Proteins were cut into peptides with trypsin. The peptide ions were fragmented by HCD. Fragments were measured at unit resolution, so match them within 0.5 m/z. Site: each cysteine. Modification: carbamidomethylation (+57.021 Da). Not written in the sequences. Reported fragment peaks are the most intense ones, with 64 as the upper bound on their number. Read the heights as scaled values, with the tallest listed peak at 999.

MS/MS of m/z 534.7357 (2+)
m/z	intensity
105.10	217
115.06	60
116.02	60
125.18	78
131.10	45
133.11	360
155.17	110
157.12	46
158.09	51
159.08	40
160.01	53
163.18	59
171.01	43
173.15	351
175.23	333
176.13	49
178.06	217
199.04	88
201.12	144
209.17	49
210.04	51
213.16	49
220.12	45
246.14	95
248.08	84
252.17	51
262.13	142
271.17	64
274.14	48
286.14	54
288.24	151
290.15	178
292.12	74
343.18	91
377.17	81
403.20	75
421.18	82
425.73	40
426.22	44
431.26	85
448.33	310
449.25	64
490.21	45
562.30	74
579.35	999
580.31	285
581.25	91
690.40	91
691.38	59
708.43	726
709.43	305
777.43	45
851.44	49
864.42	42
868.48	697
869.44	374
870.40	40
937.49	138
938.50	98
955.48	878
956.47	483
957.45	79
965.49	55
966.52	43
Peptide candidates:
1. LSCEMCIR | confident
Molecular formula: C41H73N13O14S3 | Precursor mass error: +0.6 ppm | Bond coverage: 7 of 7 | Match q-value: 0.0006
Annotation: y_1-H2O = 157.12, y_1-NH3 = 158.09, a_2 = 173.15, y_1 = 175.23, b_2 = 201.12, y_2-NH3 = 271.17, y_2 = 288.24, y_4²⁺ = 290.15, b_3-H2O = 343.18, y_3-NH3 = 431.26, y_3 = 448.33, y_3 13C = 449.25, b_4 = 490.21, y_4-NH3 = 562.30, y_4 = 579.35, y_4 13C = 580.31, y_5-H2O = 690.40, y_5 = 708.43, y_5 13C = 709.43, y_6-NH3 = 851.44, y_6 = 868.48, y_6 13C = 869.44, y_7-H2O = 937.49, y_7-H2O 13C = 938.50, y_7 = 955.48, y_7 13C = 956.47